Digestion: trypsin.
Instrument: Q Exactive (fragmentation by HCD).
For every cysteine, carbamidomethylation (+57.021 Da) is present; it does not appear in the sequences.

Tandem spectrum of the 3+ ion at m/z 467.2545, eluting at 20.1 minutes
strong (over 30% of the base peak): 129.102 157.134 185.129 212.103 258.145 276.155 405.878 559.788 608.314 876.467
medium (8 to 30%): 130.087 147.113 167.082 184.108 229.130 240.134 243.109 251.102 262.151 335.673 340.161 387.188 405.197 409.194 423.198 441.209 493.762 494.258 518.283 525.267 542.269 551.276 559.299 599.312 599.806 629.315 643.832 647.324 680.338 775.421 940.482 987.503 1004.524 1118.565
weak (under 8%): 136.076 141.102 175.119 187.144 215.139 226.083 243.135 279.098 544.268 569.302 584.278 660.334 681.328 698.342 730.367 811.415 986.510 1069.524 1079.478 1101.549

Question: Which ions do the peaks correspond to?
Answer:
- y1-H2O, 129.10
- y1-NH3, 130.09
- y1, 147.11
- a2, 157.13
- int(PN-CO), 184.11
- b2, 185.13
- int(PN), 212.10
- int(EL-CO), 215.14
- int(NQ), 243.11
- int(EL), 243.14
- y2-H2O, 258.15
- y2, 276.16
- int(PNQ), 340.16
- y3-H2O, 387.19
- y3, 405.20
- y10+++, 405.88
- int(PNQT), 441.21
- y8-H2O++, 493.76
- y8-NH3++, 494.26
- y4, 518.28
- y9-NH3++, 551.28
- y9++, 559.79
- int(PNQTK), 569.30
- y10-H2O++, 599.31
- y10-NH3++, 599.81
- y10++, 608.31
- y5-H2O, 629.32
- y11++, 643.83
- y5, 647.32
- int(PNQTKE), 698.34
- y6, 775.42
- y7, 876.47
- y8-H2O, 986.51
- y8-NH3, 987.50
- y8, 1004.52
- y9-NH3, 1101.55
- y9, 1118.57

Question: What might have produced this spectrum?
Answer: LAPNQTKELEEK
Confidence: 0.99